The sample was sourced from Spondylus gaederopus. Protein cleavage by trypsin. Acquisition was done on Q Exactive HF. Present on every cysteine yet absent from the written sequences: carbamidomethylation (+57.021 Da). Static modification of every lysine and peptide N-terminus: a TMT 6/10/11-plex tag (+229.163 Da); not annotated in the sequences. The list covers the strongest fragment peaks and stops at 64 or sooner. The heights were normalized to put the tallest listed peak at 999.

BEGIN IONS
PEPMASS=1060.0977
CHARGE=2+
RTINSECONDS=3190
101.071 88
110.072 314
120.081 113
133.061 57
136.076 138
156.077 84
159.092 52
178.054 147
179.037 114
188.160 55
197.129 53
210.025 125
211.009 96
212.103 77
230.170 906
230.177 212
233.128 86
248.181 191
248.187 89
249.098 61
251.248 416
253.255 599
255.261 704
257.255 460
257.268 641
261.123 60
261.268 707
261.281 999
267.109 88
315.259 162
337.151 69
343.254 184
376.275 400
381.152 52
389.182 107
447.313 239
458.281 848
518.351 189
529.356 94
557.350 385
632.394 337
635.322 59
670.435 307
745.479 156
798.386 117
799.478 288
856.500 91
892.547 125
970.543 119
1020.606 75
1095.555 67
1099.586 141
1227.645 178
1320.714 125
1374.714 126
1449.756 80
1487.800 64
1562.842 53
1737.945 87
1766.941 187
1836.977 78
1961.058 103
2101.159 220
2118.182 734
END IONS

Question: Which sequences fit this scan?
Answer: IDVLEGNEQFINAAK
Match probability: 99%
Other possibilities: n/a

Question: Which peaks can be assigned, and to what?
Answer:
101.071,immonium Q
120.081,immonium F
230.170,intact tag
315.259,a1
343.254,b1
376.275,y1
447.313,y2
458.281,b2
518.351,y3
529.356,a3
557.350,b3
632.394,y4
670.435,b4
745.479,y5
799.478,b5
856.500,b6
892.547,y6
970.543,b7
1020.606,y7
1099.586,b8
1227.645,b9
1320.714,y10
1374.714,b10
1449.756,y11
1487.800,b11
1562.842,y12